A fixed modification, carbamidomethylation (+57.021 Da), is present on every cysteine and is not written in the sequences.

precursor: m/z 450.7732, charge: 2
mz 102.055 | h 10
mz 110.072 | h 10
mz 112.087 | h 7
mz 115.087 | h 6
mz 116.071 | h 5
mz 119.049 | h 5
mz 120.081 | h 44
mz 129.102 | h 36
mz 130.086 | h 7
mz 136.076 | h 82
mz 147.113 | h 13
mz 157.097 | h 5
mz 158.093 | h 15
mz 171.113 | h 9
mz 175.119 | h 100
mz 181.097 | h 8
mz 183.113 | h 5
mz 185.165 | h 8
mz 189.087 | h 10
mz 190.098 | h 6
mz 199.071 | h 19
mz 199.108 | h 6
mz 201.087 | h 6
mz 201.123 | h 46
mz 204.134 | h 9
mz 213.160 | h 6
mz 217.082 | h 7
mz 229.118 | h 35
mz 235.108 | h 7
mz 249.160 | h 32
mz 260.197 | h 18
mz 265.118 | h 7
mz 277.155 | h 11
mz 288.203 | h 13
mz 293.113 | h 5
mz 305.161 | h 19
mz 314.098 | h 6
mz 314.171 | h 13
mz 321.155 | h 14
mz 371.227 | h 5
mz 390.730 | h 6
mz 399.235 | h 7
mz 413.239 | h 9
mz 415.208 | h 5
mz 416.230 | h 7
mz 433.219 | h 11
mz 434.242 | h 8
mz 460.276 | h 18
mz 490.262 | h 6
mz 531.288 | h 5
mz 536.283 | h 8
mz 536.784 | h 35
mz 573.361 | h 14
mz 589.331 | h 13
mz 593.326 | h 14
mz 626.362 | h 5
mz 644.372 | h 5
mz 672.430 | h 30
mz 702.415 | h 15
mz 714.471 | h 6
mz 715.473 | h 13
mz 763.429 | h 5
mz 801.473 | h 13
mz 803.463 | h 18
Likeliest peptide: DIVLAEIK, probability 50% / VEVIAELK, probability 35% / DLVIEALK, probability 5% / another sequence or form, probability 10%
Another sequence also explains some of the peaks.
Precursor neutral mass: 899.532 Da
Annotated peaks (top candidate): 201.123: a2 | 129.102: y1-H2O | 229.118: b2 | 672.430: y6 | 260.197: y2 | 460.276: y4 | 573.361: y5 | 147.113: y1 | 102.055: Imm-E | 130.086: y1-NH3 | 371.227: y3-H2O

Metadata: Protease for the digest: trypsin. The spectra were recorded on Q Exactive HF-X.